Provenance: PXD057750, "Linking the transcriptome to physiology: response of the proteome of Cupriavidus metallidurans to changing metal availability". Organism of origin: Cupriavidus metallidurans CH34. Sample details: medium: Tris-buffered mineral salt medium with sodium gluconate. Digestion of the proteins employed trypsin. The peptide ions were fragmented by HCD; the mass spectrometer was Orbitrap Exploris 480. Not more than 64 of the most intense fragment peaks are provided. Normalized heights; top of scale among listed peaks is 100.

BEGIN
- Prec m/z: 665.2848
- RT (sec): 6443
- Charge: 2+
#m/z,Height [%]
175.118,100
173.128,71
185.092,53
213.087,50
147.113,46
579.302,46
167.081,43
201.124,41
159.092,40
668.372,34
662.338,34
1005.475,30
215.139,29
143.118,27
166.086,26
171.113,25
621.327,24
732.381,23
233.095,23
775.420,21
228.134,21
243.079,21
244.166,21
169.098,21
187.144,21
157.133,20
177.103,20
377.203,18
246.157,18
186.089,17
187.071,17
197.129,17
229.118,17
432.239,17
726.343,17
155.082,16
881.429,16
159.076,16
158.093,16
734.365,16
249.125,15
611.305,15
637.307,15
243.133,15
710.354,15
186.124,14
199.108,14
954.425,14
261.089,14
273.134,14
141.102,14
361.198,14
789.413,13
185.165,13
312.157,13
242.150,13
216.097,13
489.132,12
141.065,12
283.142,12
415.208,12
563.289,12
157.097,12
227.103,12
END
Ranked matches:
1) EMDDLM[Oxidation]FAWR, very high, 99%
Modified residues: oxidation on M6
Chemical formula: C58H84N14O18S2
Calculated monoisotopic mass: 1328.5529 Da
Precursor mass error: +1.6 ppm
Explained intensity: 27%
Observed mass: 1328.555 Da
Assignments: 175.118 is y1; 361.198 is y2; 432.239 is y3; 579.302 is y4; 726.343 is y5; 261.089 is b2; 158.093 is y1-17; 415.208 is y3-17; 662.338 is y5-64; 775.420 is y6-64; 1005.475 is y8-64; 243.079 is b2-18; 233.095 is a2; 159.092 is imm. W